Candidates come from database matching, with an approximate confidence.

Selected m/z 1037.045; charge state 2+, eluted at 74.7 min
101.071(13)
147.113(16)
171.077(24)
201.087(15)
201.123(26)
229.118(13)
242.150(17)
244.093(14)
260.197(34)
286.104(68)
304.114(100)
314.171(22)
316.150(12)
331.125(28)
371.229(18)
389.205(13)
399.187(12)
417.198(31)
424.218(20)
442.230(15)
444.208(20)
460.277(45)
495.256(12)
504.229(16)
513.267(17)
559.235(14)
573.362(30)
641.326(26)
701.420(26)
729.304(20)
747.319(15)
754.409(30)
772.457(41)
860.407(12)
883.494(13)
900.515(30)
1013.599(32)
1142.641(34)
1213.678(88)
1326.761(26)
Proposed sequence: STDLSDQIAELQAQIAELK (prob. 99%)
Mods: none
Cleavages seen: 14 of 18
Protein's organism: Homo sapiens
Precursor neutral mass: 2072.075 Da
Order not shown by the fragments: S1-D3, D6-Q7, A16-E17
Peak assignments: [(147.113, "y1"), (260.197, "y2"), (460.277, "y4"), (573.362, "y5"), (701.420, "y6"), (772.457, "y7"), (900.515, "y8"), (1013.599, "y9"), (1142.641, "y10"), (1213.678, "y11"), (1326.761, "y12"), (304.114, "b3"), (417.198, "b4"), (504.229, "b5"), (747.319, "b7"), (860.407, "b8"), (371.229, "y3-H2O"), (883.494, "y8-NH3"), (171.077, "b2-H2O"), (286.104, "b3-H2O"), (399.187, "b4-H2O"), (729.304, "b7-H2O"), (389.205, "a4"), (201.087, "internal AE"), (201.123, "internal LS"), (229.118, "internal DL"), (242.150, "internal QI"), (244.093, "internal DQ"), (314.171, "internal IAE"), (316.150, "internal DLS"), (331.125, "internal SDQ"), (442.230, "internal QIAE"), (444.208, "internal LSDQ"), (101.071, "imm(Q)")]

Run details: Species of origin: Homo sapiens. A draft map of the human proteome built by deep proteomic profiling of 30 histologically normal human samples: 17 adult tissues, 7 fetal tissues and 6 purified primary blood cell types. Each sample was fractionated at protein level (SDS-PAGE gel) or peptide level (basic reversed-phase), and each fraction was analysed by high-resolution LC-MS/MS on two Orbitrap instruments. Sample conditions: clinical group: histologically normal; time: adult; material: lung; extract: basic reversed-phase peptide fractionation; method: basic reversed-phase fractionation, LTQ Orbitrap Velos; fraction: 21. Peptide fragmentation: HCD.